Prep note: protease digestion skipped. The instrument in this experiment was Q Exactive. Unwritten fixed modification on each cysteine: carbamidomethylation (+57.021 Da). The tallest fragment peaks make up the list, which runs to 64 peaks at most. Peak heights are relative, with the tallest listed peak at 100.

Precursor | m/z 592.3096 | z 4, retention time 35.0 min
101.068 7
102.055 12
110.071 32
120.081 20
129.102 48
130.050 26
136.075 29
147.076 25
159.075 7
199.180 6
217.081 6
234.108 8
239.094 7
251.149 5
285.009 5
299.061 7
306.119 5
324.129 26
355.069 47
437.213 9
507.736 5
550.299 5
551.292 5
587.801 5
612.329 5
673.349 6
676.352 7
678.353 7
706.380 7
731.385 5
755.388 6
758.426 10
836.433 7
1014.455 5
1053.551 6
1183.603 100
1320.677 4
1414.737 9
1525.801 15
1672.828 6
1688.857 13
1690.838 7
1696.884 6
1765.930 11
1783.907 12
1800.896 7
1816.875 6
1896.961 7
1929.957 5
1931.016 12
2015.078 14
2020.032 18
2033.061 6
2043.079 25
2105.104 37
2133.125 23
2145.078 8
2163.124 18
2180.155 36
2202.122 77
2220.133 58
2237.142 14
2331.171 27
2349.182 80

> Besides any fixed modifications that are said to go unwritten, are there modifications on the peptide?
None.

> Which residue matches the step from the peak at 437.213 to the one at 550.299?
Difference 113.086, in line with leucine or isoleucine (L/I) (residue mass 113.084).

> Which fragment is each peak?
y1 +Q at 147.076, y2 +S at 234.108, y11++ at 706.380, y12 +N at 1525.801, y13 +Y at 1688.857, y16 +LLQ at 2043.079, y17 +H at 2180.155, b3 +DAH at 324.129, b4 +L at 437.213, b5 +L at 550.299, b6 +Q at 678.353, b16 at 2020.032, b17 +I at 2133.125, b18 +S at 2220.133, y1-NH3 at 130.050, y2-NH3 at 217.081, y9-NH3++ at 551.292, y13-NH3++ at 836.433, y17-NH3 at 2163.124, b3-H2O at 306.119, b18-H2O at 2202.122, a2 at 159.075, a17 at 2105.104, prec-H2O++++ at 587.801, prec++ at 1183.603, int(HL) at 251.149, imm E at 102.055, imm H at 110.071, imm Y at 136.075

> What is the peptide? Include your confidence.
DAHLLQYNHRMKNLREISQ
Chance of being right: 99%

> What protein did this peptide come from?
Galectin-3 (Lgals3, P16110), residues 229 to 247.

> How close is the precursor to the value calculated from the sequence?
Since the calculated m/z is 592.3091, the error works out to +0.8 ppm.

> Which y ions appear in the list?
y1, y2, y11, y12, y13, y16 and y17.